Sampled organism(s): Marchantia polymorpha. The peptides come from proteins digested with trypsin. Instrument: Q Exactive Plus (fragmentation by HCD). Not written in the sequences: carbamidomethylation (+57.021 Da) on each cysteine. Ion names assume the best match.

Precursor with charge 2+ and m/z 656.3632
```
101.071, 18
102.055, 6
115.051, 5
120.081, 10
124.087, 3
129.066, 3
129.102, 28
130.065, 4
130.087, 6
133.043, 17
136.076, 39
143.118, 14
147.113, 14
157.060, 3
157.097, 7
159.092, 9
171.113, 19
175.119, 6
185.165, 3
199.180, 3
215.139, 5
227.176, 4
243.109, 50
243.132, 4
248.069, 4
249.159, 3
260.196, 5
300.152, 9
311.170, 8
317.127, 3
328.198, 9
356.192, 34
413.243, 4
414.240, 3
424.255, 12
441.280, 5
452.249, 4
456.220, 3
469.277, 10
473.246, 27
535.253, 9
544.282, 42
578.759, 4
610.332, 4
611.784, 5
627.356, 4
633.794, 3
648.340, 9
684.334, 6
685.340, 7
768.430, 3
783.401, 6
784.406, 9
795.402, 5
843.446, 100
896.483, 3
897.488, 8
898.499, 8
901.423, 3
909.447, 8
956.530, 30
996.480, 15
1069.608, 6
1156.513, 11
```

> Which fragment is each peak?
101.071 (immonium Q), 115.051 (b2), 159.092 (immonium W), 175.119 (y1), 199.180 (internal-LI-28), 227.176 (internal-LI), 243.109 (b3), 328.198 (a4), 356.192 (b4), 441.280 (a5), 452.249 (b5-17), 456.220 (y5-17), 469.277 (b5), 473.246 (y5), 544.282 (y6), 843.446 (y8), 956.530 (y9), 1069.608 (y10)

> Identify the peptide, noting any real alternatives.
GGQLIWIAPSGGR
Est. probability: 0.99
Likely also present: GVCSNFLCDLK [z=2] - 147.113 (y1), 157.097 (b2), 260.196 (y2), 317.127 (b3), 535.253 (y4), 648.340 (y5), 795.402 (y6), 909.447 (y7), 996.480 (y8), 1156.513 (y9)